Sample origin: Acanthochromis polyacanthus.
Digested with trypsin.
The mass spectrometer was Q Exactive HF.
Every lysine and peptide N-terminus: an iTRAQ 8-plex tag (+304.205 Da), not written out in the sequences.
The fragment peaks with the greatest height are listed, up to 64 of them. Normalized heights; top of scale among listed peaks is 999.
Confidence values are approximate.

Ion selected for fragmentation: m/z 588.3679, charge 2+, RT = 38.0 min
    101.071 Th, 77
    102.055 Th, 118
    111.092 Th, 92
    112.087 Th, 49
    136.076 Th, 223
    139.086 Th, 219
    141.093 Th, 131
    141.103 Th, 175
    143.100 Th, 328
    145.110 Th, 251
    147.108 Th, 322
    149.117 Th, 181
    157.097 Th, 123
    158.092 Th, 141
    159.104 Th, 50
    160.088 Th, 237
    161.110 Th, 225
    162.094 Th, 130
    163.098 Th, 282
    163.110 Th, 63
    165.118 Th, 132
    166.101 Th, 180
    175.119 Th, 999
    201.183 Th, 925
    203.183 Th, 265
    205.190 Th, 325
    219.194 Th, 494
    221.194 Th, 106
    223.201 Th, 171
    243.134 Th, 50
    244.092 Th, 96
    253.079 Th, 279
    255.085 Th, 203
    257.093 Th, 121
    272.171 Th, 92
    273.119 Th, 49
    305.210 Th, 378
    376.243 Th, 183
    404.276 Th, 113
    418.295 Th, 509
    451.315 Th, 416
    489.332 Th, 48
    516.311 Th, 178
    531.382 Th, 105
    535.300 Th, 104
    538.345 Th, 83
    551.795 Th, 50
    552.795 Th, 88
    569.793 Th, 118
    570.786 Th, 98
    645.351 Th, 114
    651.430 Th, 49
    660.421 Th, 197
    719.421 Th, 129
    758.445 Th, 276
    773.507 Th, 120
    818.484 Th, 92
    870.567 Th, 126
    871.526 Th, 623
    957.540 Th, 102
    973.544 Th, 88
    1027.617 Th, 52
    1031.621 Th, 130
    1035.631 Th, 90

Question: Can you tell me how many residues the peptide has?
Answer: Residue count: 7.

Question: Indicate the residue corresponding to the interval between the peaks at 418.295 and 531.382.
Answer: Observed 113.087, residue mass 113.084, matched to leucine or isoleucine (L/I).

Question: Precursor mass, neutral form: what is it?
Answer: 1174.721 Da, i.e. (m/z − 1.00728) × 2.

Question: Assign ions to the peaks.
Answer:
immonium E	102.055
immonium R-NH3	112.087
y1-NH3	158.092
y1	175.119
y2-NH3	273.119
tag ion	305.210
b1	418.295
y4	516.311
b2	531.382
y5	645.351
b3	660.421
y6	758.445
b4	773.507

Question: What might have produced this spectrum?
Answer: LLELLDR [0.90] or LIELIDR [0.05]
These differ only by I and L, which have the same mass.

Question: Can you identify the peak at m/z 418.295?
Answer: The peak at m/z 418.295 is assigned to b1, which represents the first residue (L), charge 1+.